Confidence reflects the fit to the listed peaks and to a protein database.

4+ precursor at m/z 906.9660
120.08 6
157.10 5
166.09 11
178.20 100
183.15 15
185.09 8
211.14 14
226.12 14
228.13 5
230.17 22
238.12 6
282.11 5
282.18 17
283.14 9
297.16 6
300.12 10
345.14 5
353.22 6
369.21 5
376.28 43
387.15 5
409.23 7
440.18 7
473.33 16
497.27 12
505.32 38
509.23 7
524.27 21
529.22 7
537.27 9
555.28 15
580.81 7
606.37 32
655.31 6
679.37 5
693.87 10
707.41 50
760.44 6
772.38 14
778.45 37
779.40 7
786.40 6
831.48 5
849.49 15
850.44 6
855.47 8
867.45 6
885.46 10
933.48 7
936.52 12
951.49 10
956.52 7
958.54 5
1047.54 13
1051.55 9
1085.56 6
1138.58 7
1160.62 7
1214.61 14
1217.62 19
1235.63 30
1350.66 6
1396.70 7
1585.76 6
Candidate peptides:
1. VSLGDTAQIPSALQGPQATPLAASDPSDSAATTEK[TMT6plex] (probable)
Elemental formula: C151[13C]4H255N40[15N]O58
Calculated mass: 3623.8369 Da
Share of listed intensity explained: 61%
Backbone bonds with an ion: 13 of 34
Protein match: Partner of Y14 and mago (Pym1, Q8CHP5)
Residues: 115-149
Taxon: Mus musculus
Observed mass: 3623.835 Da
Residues whose order the peaks leave open: V1-Q8, P10-S24
Fragment assignments:
157.10,int(PS-28)
183.15,int(IP-28)
185.09,int(PS)
211.14,int(IP)
226.12,int(PQ)
230.17,whole tag
282.11,int(SDP-18)
282.18,b3-18
283.14,int(QGP)
297.16,int(PQA)
300.12,int(SDP)
345.14,int(GDTA)
353.22,int(PLAA)
369.21,int(IPSA)
376.28,y1
387.15,int(SDPS)
497.27,int(PSALQ)
505.32,y2
529.22,int(PSDSAA)
555.28,b6-18
606.37,y3
707.41,y4
760.44,y5-18
772.38,b8
778.45,y5
831.48,y6-18
849.49,y6
867.45,b9-18
885.46,b9
936.52,y7
1051.55,y8
1138.58,y9
1217.62,y10-18
1235.63,y10
1350.66,y11

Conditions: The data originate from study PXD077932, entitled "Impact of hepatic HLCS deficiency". The sample comes from Mus musculus. Sample details: run type: fraction series; material: liver; genotype: Hlcs floxed; time: 24 h fasted; tmt mix: eGFP-injected control and iCre-injected Hlcs liver knockout; fraction: 17. Protein cleavage by trypsin. Instrument used: Orbitrap Fusion Lumos. Fragmentation used: HCD.